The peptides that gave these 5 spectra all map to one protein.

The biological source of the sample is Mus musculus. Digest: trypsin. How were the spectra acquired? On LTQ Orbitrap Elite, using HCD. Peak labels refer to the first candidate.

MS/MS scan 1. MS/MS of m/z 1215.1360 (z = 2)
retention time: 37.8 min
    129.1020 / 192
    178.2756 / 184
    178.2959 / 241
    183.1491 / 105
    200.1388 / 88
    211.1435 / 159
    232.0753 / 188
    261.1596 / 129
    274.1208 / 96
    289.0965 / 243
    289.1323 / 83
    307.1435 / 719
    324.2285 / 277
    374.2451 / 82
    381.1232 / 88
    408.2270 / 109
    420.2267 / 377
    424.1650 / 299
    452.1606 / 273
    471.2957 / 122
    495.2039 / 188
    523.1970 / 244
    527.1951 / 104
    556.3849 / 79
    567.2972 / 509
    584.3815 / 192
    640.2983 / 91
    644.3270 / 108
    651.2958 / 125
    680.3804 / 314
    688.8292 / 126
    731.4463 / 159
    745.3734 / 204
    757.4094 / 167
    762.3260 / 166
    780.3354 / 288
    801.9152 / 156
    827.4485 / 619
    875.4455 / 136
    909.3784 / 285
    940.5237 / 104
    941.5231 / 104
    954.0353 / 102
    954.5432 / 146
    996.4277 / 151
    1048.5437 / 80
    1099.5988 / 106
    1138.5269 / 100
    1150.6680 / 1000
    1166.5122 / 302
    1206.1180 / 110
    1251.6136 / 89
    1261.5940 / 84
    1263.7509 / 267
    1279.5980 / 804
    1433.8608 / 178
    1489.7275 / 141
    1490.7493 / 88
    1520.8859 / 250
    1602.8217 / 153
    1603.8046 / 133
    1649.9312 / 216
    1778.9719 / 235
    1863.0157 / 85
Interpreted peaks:
- 307.1435: y2
- 420.2267: y3
- 567.2972: y4
- 680.3804: y5
- 827.4485: y6
- 940.5237: y7
- 1150.6680: y9
- 1263.7509: y10
- 1433.8608: y12
- 1520.8859: y13
- 1649.9312: y14
- 1778.9719: y15
- 954.0353: y16^2+
- 1099.5988: y19^2+
- 232.0753: b2
- 289.0965: b3
- 452.1606: b4
- 523.1970: b5
- 651.2958: b6
- 780.3354: b7
- 909.3784: b8
- 1166.5122: b11
- 1279.5980: b12
- 640.2983: b12^2+
- 688.8292: b13^2+
- 1489.7275: b14
- 745.3734: b14^2+
- 1602.8217: b15
- 801.9152: b15^2+
- 875.4455: b16^2+
- 129.1020: y1-H2O
- 289.1323: y2-H2O
- 762.3260: b7-H2O
- 1261.5940: b12-H2O
- 424.1650: a4
- 495.2039: a5
- 1138.5269: a11
- 1206.1180: precursor-H2O^2+
- 183.1491: int(LP-CO)
- 200.1388: int(AK)
- 211.1435: int(LP)
- 261.1596: int(IF)
- 274.1208: int(LC(cam))
- 324.2285: int(LLP)
- 374.2451: int(LIF)
- 381.1232: int(C(cam)GY)
- 408.2270: int(FLF)
- 471.2957: int(PLIF)
- 584.3815: int(PLIFL)
- 731.4463: int(PLIFLF)
- 941.5231: y7 isotope
- 954.5432: y16^2+ isotope
Top candidate: AC(cam)GYAKEESGLLPLIFLFLC(cam)K
Estimated probability: 0.99

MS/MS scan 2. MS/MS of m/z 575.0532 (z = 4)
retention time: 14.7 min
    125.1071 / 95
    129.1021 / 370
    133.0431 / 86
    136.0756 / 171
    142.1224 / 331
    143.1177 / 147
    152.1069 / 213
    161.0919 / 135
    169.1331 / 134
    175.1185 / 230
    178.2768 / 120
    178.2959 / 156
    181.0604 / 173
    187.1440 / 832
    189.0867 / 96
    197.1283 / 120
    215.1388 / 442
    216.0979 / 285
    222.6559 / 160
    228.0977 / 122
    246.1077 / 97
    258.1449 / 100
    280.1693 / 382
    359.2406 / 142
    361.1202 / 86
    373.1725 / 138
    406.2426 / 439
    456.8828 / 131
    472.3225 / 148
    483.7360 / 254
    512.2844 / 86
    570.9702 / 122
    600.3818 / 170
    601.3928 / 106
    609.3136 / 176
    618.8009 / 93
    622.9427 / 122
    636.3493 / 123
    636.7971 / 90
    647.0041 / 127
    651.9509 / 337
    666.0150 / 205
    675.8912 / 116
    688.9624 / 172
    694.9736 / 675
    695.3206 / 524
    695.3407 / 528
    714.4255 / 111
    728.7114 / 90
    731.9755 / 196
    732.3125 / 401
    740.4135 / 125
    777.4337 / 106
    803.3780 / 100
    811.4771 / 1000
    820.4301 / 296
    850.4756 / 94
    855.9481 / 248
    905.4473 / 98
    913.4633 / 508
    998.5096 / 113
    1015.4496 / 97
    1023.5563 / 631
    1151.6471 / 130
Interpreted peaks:
- 175.1185: y1
- 359.2406: y3
- 472.3225: y4
- 600.3818: y5
- 714.4255: y6
- 811.4771: y7
- 406.2426: y7^2+
- 1023.5563: y9
- 512.2844: y9^2+
- 1151.6471: y10
- 675.8912: y12^2+
- 740.4135: y13^2+
- 820.4301: y14^2+
- 855.9481: y15^2+
- 570.9702: y15^3+
- 913.4633: y16^2+
- 609.3136: y16^3+
- 998.5096: y18^2+
- 666.0150: y18^3+
- 728.7114: y20^3+
- 215.1388: b2
- 197.1283: b2-H2O
- 187.1440: a2
- 161.0919: int(TS-CO)
- 189.0867: int(TS)
- 228.0977: int(TSG-H2O)
- 246.1077: int(TSG)
- 258.1449: int(SGI)
- 361.1202: int(AC(cam)E)
- 373.1725: int(SGID)
- 133.0431: imm C(cam)
Top candidate: LTSGIDAC(cam)EAKKPDPNQLALR
Estimated probability: 0.99

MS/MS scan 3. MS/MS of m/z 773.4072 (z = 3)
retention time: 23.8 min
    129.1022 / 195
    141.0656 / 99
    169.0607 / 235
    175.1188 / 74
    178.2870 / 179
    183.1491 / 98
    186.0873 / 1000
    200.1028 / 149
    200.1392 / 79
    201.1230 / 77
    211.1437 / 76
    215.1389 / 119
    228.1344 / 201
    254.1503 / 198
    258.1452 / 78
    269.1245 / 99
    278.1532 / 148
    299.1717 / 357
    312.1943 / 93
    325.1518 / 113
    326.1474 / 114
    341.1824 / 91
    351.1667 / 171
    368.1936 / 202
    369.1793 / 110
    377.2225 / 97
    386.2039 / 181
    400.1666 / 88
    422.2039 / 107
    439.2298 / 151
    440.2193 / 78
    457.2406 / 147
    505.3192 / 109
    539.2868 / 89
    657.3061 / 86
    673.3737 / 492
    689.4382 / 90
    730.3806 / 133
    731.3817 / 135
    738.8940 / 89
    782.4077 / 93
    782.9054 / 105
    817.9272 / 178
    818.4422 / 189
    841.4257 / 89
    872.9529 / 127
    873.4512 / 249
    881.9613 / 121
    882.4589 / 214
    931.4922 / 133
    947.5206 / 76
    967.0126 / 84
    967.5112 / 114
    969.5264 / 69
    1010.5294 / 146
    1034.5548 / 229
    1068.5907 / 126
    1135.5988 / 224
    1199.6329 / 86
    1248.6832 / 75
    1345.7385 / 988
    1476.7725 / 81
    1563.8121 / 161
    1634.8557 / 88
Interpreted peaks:
- 278.1532: y2
- 377.2225: y3
- 505.3192: y4
- 689.4382: y6
- 947.5206: y8
- 1034.5548: y9
- 1135.5988: y10
- 1248.6832: y11
- 1345.7385: y12
- 673.3737: y12^2+
- 1476.7725: y13
- 738.8940: y13^2+
- 1563.8121: y14
- 782.4077: y14^2+
- 1634.8557: y15
- 817.9272: y15^2+
- 881.9613: y16^2+
- 931.4922: y17^2+
- 967.0126: y18^2+
- 1010.5294: y19^2+
- 186.0873: b2
- 299.1717: b3
- 386.2039: b4
- 457.2406: b5
- 129.1022: y1-H2O
- 730.3806: y13-NH3^2+
- 872.9529: y16-H2O^2+
- 873.4512: y16-NH3^2+
- 169.0607: b2-NH3
- 368.1936: b4-H2O
- 369.1793: b4-NH3
- 439.2298: b5-H2O
- 539.2868: b6-NH3
- 183.1491: int(PL-CO)
- 200.1028: int(QA)
- 200.1392: int(NL-CO)
- 201.1230: int(LS)
- 211.1437: int(PL)
- 215.1389: int(LT)
- 228.1344: int(NL)
- 258.1452: int(SAV)
- 312.1943: int(PLT)
- 657.3061: int(PLTSEE)
- 782.9054: y14^2+ isotope
- 882.4589: y16^2+ isotope
- 967.5112: y18^2+ isotope
Top candidate: ANLSAVQASMPLTSEEALKVMK
Estimated probability: 0.99

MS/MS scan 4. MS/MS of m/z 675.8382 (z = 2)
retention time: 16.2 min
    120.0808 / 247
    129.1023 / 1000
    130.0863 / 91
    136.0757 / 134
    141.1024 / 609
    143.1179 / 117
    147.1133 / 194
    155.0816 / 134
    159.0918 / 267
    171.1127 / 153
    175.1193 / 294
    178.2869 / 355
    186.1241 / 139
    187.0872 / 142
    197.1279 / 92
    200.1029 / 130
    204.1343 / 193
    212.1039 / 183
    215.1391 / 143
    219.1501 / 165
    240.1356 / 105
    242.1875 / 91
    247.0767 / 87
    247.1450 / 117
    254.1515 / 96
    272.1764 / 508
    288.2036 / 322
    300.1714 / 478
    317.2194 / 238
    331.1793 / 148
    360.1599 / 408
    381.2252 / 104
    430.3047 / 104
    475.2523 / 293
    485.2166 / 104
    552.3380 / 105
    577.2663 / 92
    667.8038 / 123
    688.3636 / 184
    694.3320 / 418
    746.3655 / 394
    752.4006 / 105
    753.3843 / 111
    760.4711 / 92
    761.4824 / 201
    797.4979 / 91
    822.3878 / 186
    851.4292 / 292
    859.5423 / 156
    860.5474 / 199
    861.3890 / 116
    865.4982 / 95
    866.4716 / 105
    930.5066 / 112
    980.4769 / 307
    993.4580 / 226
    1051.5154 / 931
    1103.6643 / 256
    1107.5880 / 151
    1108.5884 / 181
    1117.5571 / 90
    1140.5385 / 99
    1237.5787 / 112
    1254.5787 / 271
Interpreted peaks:
- 147.1133: y1
- 475.2523: y4
- 688.3636: y6
- 851.4292: y7
- 980.4769: y8
- 1051.5154: y9
- 1237.5787: y10
- 300.1714: b2
- 129.1023: y1-H2O
- 130.0863: y1-NH3
- 272.1764: a2
- 136.0757: imm Y
- 159.0918: imm W
Top candidate: IWAEYNVAQEK
Estimated probability: 0.99

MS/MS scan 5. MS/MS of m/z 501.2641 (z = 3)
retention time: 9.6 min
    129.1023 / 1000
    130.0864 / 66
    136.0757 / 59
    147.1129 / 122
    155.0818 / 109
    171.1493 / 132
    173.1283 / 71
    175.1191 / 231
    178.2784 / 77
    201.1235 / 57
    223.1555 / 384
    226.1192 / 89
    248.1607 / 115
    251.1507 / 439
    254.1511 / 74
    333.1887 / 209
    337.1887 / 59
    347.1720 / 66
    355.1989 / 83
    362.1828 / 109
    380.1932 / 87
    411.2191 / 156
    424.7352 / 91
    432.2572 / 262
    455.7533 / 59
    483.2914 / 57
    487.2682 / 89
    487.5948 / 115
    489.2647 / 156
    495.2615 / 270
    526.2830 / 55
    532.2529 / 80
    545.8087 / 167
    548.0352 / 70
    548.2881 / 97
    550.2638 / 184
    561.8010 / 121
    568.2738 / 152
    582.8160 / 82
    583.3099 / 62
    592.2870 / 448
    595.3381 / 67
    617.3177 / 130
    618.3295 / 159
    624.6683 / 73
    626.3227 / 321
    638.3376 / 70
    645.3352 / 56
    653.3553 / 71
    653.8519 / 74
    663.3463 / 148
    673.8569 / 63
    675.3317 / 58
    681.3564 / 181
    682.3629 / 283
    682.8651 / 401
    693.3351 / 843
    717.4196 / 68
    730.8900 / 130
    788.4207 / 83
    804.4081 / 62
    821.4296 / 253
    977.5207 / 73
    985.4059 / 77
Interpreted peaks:
- 175.1191: y1
- 333.1887: y3
- 432.2572: y4
- 592.2870: y5
- 693.3351: y6
- 347.1720: y6^2+
- 821.4296: y7
- 411.2191: y7^2+
- 561.8010: y10^2+
- 626.3227: y11^2+
- 682.8651: y12^2+
- 251.1507: b2
- 380.1932: b3
- 568.2738: b5
- 681.3564: b6
- 455.7533: b8^2+
- 675.3317: y6-H2O
- 804.4081: y7-NH3
- 617.3177: y11-H2O^2+
- 673.8569: y12-H2O^2+
- 362.1828: b3-H2O
- 550.2638: b5-H2O
- 663.3463: b6-H2O
- 223.1555: a2
- 495.2615: precursor-H2O^3+
Top candidate: HLESTLKTC(cam)VGTR
Estimated probability: 0.99

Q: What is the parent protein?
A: Serine/threonine-protein kinase 31 (Stk31, Q99MW1).

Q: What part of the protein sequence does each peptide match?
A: LTSGIDACEAKKPDPNQLALR (214-234), HLESTLKTCVGTR (351-363), IWAEYNVAQEK (414-424), ACGYAKEESGLLPLIFLFLCK (781-801), ANLSAVQASMPLTSEEALKVMK (816-837).

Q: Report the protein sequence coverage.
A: 88 of the 1018 residues, or 9%.